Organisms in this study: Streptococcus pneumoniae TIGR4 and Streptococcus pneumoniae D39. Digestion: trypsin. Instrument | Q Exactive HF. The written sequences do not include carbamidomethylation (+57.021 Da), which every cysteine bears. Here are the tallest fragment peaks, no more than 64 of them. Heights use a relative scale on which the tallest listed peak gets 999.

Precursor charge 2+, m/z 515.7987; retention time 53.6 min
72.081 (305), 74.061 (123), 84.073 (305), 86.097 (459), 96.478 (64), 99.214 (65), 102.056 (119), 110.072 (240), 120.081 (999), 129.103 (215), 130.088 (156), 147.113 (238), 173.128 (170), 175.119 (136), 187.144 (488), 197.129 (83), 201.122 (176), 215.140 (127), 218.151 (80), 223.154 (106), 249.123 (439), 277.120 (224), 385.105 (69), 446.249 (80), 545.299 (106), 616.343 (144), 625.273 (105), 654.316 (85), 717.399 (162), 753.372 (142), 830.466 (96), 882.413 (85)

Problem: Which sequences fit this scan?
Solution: VTLTAEQLR
Est. probability: 0.99

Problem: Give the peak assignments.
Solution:
immonium L/I 86.097
immonium V 72.081
b2 201.122
a2 173.128
y6 717.399
y5 616.343
y1 175.119
immonium T 74.061
immonium E 102.056
y4 545.299
y7 830.466

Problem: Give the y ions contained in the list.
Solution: y1, y4, y5, y6 and y7.

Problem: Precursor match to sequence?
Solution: The mass error is +1.0 ppm, as the calculated m/z is 515.7982.

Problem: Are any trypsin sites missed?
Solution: It has none.

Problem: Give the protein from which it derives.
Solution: Methionine import ATP-binding protein MetN (metN, Q97T09, Streptococcus pneumoniae), residues 78 to 86.